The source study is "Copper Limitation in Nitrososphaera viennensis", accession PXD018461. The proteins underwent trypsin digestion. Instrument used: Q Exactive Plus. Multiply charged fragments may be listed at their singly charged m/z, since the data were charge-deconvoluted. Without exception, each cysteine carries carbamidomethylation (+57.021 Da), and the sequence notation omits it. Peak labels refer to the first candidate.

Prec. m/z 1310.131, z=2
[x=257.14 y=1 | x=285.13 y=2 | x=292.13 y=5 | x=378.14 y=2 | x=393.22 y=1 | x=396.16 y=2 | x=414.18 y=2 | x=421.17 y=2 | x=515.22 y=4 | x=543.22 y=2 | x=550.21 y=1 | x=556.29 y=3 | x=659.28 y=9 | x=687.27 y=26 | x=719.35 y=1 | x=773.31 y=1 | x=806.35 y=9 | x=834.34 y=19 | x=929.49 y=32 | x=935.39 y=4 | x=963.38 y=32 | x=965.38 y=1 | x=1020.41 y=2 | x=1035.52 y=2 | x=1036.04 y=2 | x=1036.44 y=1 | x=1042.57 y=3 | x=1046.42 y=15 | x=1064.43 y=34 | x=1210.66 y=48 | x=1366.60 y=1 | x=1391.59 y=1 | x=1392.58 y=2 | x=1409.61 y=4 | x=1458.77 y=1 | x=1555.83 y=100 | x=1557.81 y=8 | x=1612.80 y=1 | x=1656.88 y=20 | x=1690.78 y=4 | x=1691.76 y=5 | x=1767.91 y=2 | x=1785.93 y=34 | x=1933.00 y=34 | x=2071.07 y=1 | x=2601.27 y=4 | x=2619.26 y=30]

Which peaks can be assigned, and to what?
257.14,int. HF-CO
285.13,int. HF
292.13,b2
393.22,y3
414.18,int. EHF
421.17,b3
515.22,int. HFET
543.22,int. EEHF
550.21,b4
556.29,y4
659.28,a5
687.27,b5
719.35,y5
806.35,a6
834.34,b6
929.49,y7
935.39,a7
963.38,b7
1035.52,y17(2+)
1036.44,a8
1042.57,y8
1046.42,b8-H2O
1064.43,b8
1210.66,y10
1391.59,b11-H2O
1392.58,b11-NH3
1409.61,b11
1458.77,y12
1555.83,y13
1656.88,y14
1690.78,b14
1767.91,y15-H2O
1785.93,y15
1933.00,y16
2619.26,parent

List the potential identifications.
YQEEHFETPFTPALPLYYAFR (very high, 99%)

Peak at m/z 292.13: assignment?
m/z 292.13 is labelled b2, which refers to the first 2 residues (YQ), charge 1+.

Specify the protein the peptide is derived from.
Uncharacterized aminotransferase OR putativesoluble hydrogenase, small subunit (NVIE_011960, A0A060HFQ8), residues 229 to 249.

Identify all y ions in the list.
y3, y4, y5, y7, y8, y10, y12, y13, y14, y15, y16 and y17.